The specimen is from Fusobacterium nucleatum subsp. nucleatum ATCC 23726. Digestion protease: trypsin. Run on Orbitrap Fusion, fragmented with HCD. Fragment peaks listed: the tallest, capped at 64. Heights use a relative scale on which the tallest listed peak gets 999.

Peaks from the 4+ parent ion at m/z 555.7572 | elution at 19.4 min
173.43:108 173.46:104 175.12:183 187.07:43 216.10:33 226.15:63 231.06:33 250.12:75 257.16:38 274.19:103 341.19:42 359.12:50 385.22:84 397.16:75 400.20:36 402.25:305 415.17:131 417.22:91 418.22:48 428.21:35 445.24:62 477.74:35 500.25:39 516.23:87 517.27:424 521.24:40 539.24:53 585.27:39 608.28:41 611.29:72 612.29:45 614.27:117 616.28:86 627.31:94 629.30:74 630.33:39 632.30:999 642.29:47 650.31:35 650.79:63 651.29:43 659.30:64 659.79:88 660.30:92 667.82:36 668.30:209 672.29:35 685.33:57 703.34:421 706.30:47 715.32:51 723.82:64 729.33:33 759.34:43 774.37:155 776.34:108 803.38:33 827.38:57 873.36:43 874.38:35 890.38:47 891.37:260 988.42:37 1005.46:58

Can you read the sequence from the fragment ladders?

Precursor record: m/z 555.7572 | charge 4+ | neutral mass 2219.000 Da.

Reading the y ions from the C-terminus, with water plus a proton (19.018) as the start:
y1 175.12: +156.10 = R
y2 274.19: +99.07 = V
y3 402.25: +128.06 = Q
y4 517.27: +115.02 = D
y5 632.30: +115.03 = D
y6 703.34: +71.04 = A
y7 774.37: +71.03 = A
Delta (MH+ - last y): 1445.64 = residues not identified by this step

b ions, from the N-terminus, starting at a proton (1.007):
b 415.17: +414.16 = residues not identified by this step
b 516.23: +101.06 = T
b 629.30: +113.07 = L/I
b 776.34: +147.04 = M(+15.99)
b 891.37: +115.03 = perhaps D
b 988.42: +97.05 = P

Joining the ladders at b 988.42 and y 774.37: 458.22 = residues not identified by this step

Combined: [414.16 Da]TLM(ox)[115.03 Da]P[458.22 Da]AADDQVR. These steps give only the mass of each gap. L stands for leucine or isoleucine, which have the same mass.

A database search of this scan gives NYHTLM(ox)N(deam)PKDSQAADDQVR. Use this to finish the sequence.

414.16: NYH, 414.165 by calculation
115.03: N(deam), 115.027 by calculation
458.22: KDSQ, 458.213 by calculation
Total: 2218.991 Da calculated, 2219.000 Da from the precursor.

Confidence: 95%
Peak identities: 632.30 = y5, 517.27 = y4, 703.34 = y6, 402.25 = y3, 891.37 = b7, 175.12 = y1, 774.37 = y7, 415.17 = b3, 776.34 = b6, 274.19 = y2, 627.31 = int PKDSQA, 660.30 = b11^2 13C, 659.79 = b11^2, 516.23 = b4, 616.28 = b10^2, 385.22 = y3-NH3, 397.16 = b3-H2O, 250.12 = a2, 629.30 = b5, 611.29 = b5-H2O, 723.82 = b12^2, 226.15 = int PK, 650.79 = b11-H2O^2, 685.33 = y6-H2O, 612.29 = b5-NH3, 187.07 = int AD, 873.36 = b7-H2O, 651.29 = b11-NH3^2, 759.34 = b13^2, 608.28 = y11-NH3^2, 500.25 = y4-NH3, 257.16 = y2-NH3, 988.42 = b8, 216.10 = int SQ, 231.06 = int DD